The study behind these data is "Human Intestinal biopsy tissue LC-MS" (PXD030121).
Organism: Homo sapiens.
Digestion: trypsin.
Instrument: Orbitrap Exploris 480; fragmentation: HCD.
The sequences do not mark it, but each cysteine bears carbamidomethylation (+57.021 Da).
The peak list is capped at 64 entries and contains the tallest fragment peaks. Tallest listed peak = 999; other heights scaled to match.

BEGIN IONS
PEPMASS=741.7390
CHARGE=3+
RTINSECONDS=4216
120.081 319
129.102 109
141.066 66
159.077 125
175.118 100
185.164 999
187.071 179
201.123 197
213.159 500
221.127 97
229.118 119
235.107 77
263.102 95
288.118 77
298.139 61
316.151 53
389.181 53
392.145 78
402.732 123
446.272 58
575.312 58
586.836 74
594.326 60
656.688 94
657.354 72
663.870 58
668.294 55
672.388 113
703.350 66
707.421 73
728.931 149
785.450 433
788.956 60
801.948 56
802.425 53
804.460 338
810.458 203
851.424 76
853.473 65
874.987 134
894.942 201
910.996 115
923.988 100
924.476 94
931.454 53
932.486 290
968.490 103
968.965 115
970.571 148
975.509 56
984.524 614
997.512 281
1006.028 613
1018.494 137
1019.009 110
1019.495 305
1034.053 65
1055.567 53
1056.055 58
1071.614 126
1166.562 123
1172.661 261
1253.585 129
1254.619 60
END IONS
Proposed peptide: LVFDEYLK[Carbamyl]TTGKPIEASIR (high, 90%)
Elemental formula: C101H163N25O31
Calculated mass: 2222.1947 Da
Mass error: +0.2 ppm
Backbone bonds with an ion: 15 of 18
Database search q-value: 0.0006
Protein's organism: Homo sapiens
Measured neutral mass: 2222.195 Da
Fragment annotation: 120.081 imm. F | 141.066 int(TG-H2O) | 159.077 int(TG) | 175.118 y1 | 185.164 a2 | 201.123 int(SI) | 213.159 b2 | 235.107 int(FD-CO) | 263.102 int(FD) | 288.118 int(EAS) | 392.145 int(FDE) | 446.272 y4 | 575.312 y5 | 586.836 y11(2+) | 663.870 y12-NH3(2+) | 672.388 y12(2+) | 728.931 y13(2+) | 785.450 y7 | 801.948 y14-NH3(2+) | 810.458 y14(2+) | 874.987 y15(2+) | 923.988 y16-NH3(2+) | 932.486 y16(2+) | 968.490 b17(2+) | 970.571 y9 | 997.512 y17-NH3(2+) | 1006.028 y17(2+) | 1055.567 y18(2+) | 1071.614 y10 | 1172.661 y11